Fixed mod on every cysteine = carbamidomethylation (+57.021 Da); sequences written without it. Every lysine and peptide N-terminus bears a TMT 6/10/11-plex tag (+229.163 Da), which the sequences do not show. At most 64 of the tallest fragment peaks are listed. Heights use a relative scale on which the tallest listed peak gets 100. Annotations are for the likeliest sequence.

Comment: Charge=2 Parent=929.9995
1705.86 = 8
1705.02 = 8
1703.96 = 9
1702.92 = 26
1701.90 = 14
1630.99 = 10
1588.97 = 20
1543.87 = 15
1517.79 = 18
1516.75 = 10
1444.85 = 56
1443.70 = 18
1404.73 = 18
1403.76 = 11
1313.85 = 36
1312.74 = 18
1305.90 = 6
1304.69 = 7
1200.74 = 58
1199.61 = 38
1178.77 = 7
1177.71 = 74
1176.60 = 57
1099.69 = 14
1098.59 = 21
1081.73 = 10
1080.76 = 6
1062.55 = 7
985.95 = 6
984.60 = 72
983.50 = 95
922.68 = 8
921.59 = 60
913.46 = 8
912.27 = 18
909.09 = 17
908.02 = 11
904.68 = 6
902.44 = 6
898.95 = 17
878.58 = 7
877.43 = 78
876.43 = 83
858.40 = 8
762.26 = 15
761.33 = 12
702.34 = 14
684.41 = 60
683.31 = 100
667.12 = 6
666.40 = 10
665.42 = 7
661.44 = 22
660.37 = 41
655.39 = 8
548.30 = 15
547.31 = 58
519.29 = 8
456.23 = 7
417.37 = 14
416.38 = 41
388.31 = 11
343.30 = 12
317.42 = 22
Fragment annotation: 343.30 is y(3) +APR | 456.23 is y(4) +I | 683.31 is y(6) +QV | 983.50 is y(9) +AND | 1098.59 is y(10) +D | 1199.61 is y(11) +T | 1312.74 is y(12) +I | 1443.70 is y(13) +M | 416.38 is b(2) +SV | 547.31 is b(3) +M | 660.37 is b(4) +I | 761.33 is b(5) +T | 876.43 is b(6) +D | 1176.60 is b(9) +AND | 1304.69 is b(10) +Q | 1403.76 is b(11) +V | 1516.75 is b(12) +I | 665.42 is y(6)-H2O | 666.40 is y(6)-NH3 | 858.40 is b(6)-H2O | 388.31 is a(2) | 519.29 is a(3) | 417.37 is b(2) isotope | 548.30 is b(3) isotope | 661.44 is b(4) isotope | 984.60 is y(9) isotope | 1099.69 is y(10) isotope
Possible identities:
1. SVMITDANDQVIAPR (confidence 99%)
Modifications: only the fixed ones | Molecular formula: C76[13C]4H136N21[15N]O26S | Explained intensity: 51% | Cleavages seen: 9 of 14 | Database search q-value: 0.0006 | Organism: Paratrimastix pyriformis | Observed mass: 1857.984 Da | Cleavage: one end was not made by the enzyme | Order not shown by the fragments: S1-V2, A7-D9, A13-R15

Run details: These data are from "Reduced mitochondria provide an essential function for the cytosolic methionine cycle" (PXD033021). Derived from Paratrimastix pyriformis. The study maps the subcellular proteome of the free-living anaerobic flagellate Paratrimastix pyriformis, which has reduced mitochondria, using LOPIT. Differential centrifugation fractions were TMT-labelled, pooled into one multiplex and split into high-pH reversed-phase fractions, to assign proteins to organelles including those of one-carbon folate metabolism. Proteins were subjected to digestion with trypsin. Data were collected with CID fragmentation on Orbitrap Fusion. The fragment scans are low resolution (about ±0.5 m/z).